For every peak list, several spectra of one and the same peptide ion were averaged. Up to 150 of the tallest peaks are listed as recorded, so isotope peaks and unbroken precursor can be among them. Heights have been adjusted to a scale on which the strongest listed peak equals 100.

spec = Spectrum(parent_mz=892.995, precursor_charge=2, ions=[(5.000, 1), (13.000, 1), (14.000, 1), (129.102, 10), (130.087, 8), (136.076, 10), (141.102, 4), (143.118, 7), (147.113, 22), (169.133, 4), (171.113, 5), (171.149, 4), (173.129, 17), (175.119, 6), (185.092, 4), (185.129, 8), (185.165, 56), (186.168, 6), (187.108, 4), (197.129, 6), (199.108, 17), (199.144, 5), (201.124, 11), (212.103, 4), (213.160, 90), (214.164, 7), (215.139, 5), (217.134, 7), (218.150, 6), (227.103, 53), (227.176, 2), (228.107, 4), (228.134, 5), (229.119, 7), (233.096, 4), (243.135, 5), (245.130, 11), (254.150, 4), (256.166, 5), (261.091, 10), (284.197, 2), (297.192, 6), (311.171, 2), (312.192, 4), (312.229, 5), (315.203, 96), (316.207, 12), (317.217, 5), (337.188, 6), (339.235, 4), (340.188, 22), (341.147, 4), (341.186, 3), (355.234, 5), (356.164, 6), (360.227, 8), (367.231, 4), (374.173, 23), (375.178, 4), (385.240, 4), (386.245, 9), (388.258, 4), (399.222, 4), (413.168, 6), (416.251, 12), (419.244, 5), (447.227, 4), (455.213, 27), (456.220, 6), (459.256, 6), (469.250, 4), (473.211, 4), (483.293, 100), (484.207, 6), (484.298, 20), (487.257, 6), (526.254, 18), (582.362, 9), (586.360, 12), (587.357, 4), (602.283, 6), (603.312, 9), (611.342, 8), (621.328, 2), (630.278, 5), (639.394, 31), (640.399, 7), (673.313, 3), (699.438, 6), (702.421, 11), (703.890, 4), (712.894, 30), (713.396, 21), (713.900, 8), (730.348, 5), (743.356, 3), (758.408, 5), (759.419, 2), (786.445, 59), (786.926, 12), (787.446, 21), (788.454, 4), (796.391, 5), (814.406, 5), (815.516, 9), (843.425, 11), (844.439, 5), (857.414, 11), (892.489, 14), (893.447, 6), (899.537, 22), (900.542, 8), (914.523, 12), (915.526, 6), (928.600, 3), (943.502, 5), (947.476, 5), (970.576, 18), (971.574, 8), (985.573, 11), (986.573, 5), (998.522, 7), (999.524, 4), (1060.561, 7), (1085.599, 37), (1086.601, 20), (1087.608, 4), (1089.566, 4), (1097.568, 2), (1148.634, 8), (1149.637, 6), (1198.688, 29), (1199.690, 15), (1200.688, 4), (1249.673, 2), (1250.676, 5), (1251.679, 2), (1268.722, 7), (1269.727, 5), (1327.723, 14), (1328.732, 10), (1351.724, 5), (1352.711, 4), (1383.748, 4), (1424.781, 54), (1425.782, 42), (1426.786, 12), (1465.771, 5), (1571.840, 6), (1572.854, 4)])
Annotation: 147.113 [y1+] | 218.150 [y2+] | 315.203 [y3+] | 386.245 [y4+] | 483.293 [y5+] | 582.362 [y6+] | 786.445 [y8+] | 899.537 [y9+] | 970.576 [y10+] | 1085.599 [y11+] | 1198.688 [y12+] | 1327.723 [y13+] | 1424.781 [y14+] | 712.894 [y14++] | 786.926 [y15++] | 213.160 [b2+] | 129.102 [y1-H2O+] | 130.087 [y1-NH3+] | 201.124 [y2-NH3+] | 297.192 [y3-H2O+] | 703.890 [y14-H2O++] | 185.165 [a2+] | 169.133 [int(VP-CO)] | 185.129 [int(AL)] | 197.129 [int(VP)] | 199.108 [int(PE-CO)] | 215.139 [int(EI-CO)] | 227.103 [int(PE)] | 229.119 [int(ID)] | 243.135 [int(EI)] | 254.150 [int(GVP)] | 337.188 [int(PAPA)] | 340.188 [int(PEI)] | 447.227 [int(DALF)] | 455.213 [int(PEID)] | 526.254 [int(PEIDA)] | 186.168 [a2+ iso1] | 214.164 [b2+ iso1] | 228.107 [int(PE) iso1] | 316.207 [y3+ iso1] | 341.186 [int(PEI) iso1] | 456.220 [int(PEID) iso1] | 484.298 [y5+ iso1] | 713.396 [y14++ iso1] | 713.900 [y14++ iso2] | 787.446 [y8+ iso1] | 788.454 [y8+ iso2] | 900.542 [y9+ iso1] | 971.574 [y10+ iso1] | 1086.601 [y11+ iso1] | 1087.608 [y11+ iso2] | 1199.690 [y12+ iso1] | 1200.688 [y12+ iso2] | 1328.732 [y13+ iso1] | 1425.782 [y14+ iso1] | 1426.786 [y14+ iso2]
Proposed sequence: VLF(deam)PEIDALFGVPAPAK - very strong
Intensity explained: 66% | From protein: Multifunctional CCA protein (cca, P06961) | Residues: 205-221 | Organism: Escherichia coli

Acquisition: Sampled organism(s): Escherichia coli. Dissociation method: HCD.